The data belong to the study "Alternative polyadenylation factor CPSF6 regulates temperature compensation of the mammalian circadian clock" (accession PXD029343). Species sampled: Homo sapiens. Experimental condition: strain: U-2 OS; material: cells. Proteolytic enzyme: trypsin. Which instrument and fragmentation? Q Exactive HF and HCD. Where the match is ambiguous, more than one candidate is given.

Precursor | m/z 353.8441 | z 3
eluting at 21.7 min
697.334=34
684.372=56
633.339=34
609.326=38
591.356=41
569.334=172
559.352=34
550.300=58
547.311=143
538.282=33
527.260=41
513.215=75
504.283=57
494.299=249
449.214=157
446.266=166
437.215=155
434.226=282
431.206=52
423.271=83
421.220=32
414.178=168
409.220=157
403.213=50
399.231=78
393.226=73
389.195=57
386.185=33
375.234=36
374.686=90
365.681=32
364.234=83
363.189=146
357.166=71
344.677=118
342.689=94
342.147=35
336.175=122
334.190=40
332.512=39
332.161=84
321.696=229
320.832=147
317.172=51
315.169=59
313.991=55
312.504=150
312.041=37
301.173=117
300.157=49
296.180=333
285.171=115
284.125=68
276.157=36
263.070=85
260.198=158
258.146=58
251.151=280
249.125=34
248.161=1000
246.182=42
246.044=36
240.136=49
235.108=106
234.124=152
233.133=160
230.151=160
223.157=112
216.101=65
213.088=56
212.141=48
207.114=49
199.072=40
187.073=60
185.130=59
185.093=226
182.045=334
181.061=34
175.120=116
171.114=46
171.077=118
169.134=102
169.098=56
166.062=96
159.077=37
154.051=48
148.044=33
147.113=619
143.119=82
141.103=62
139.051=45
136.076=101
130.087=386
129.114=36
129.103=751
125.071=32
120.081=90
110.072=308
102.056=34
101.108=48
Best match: DM(+15.99)IHIADTK (prob. 0.99)
Elemental formula: C44H74N12O16S | Calculated mass: 1058.5066 Da | Mass error: +3.6 ppm | Explained intensity: 41% | Protein's organism: Homo sapiens | Measured neutral mass: 1058.510 Da | Order taken from the database: D1-M2
Fragment annotation:
101.11	imm(K)
110.07	imm(H)
129.10	y1-H2O
130.09	y1-NH3
147.11	y1
199.07	b2-CH4SO
230.15	y2-H2O
248.16	y2
263.07	b2
300.16	int(IAD)
332.51	parent-CH4SO+++
342.69	y6++
363.19	y3
364.23	int(IHI)
399.23	y7++
434.23	y4
437.22	int(HIAD)
449.21	b4-CH4SO
513.22	b4
547.31	y5
633.34	b6-CH4SO
684.37	y6
697.33	b6